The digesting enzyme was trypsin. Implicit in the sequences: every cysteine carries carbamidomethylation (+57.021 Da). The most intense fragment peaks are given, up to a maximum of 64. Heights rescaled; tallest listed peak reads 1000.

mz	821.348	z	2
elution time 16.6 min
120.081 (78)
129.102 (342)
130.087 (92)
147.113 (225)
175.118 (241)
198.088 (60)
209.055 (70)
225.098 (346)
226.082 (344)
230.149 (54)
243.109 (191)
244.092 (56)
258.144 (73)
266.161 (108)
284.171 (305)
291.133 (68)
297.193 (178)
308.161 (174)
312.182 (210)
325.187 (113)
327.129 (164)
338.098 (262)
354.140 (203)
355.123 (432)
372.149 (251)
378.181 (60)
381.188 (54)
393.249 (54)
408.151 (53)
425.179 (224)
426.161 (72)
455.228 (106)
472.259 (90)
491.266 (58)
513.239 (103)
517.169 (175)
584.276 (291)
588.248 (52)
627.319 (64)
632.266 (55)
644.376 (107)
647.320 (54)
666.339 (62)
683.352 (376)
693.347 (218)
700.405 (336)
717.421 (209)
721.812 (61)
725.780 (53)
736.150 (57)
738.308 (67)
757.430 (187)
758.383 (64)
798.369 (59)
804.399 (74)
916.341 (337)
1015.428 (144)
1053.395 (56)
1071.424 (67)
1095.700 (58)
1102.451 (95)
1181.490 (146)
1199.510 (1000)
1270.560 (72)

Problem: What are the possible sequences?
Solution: QNEAPSGCDVANDHK, 99%

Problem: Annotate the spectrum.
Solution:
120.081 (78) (unknown)
129.102 (342) (y1-H2O)
130.087 (92) (y1-NH3)
147.113 (225) (y1)
175.118 (241) (unknown)
198.088 (60) (unknown)
209.055 (70) (unknown)
225.098 (346) (b2-H2O)
226.082 (344) (b2-NH3)
230.149 (54) (unknown)
243.109 (191) (b2)
244.092 (56) (internal NE)
258.144 (73) (unknown)
266.161 (108) (y2-H2O)
284.171 (305) (y2)
291.133 (68) (unknown)
297.193 (178) (unknown)
308.161 (174) (unknown)
312.182 (210) (unknown)
325.187 (113) (unknown)
327.129 (164) (unknown)
338.098 (262) (unknown)
354.140 (203) (b3-H2O)
355.123 (432) (b3-NH3)
372.149 (251) (b3)
378.181 (60) (unknown)
381.188 (54) (y3-H2O)
393.249 (54) (unknown)
408.151 (53) (unknown)
425.179 (224) (b4-H2O)
426.161 (72) (b4-NH3)
455.228 (106) (unknown)
472.259 (90) (unknown)
491.266 (58) (unknown)
513.239 (103) (y4)
517.169 (175) (internal PSGCD)
584.276 (291) (y5)
588.248 (52) (unknown)
627.319 (64) (unknown)
632.266 (55) (unknown)
644.376 (107) (unknown)
647.320 (54) (unknown)
666.339 (62) (unknown)
683.352 (376) (y6)
693.347 (218) (unknown)
700.405 (336) (unknown)
717.421 (209) (unknown)
721.812 (61) (unknown)
725.780 (53) (unknown)
736.150 (57) (unknown)
738.308 (67) (unknown)
757.430 (187) (unknown)
758.383 (64) (unknown)
798.369 (59) (y7)
804.399 (74) (unknown)
916.341 (337) (unknown)
1015.428 (144) (y9)
1053.395 (56) (unknown)
1071.424 (67) (unknown)
1095.700 (58) (unknown)
1102.451 (95) (y10)
1181.490 (146) (y11-H2O)
1199.510 (1000) (y11)
1270.560 (72) (y12)

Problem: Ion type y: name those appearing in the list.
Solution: y1, y2, y4, y5, y6, y7, y9, y10, y11 and y12.

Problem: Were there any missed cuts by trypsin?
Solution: Count: 0.

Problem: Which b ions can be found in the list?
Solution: b2 and b3.

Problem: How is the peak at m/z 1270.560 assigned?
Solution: The m/z 1270.560 peak is y12, meaning the last 12 residues (APSGCDVANDHK), charge 1+.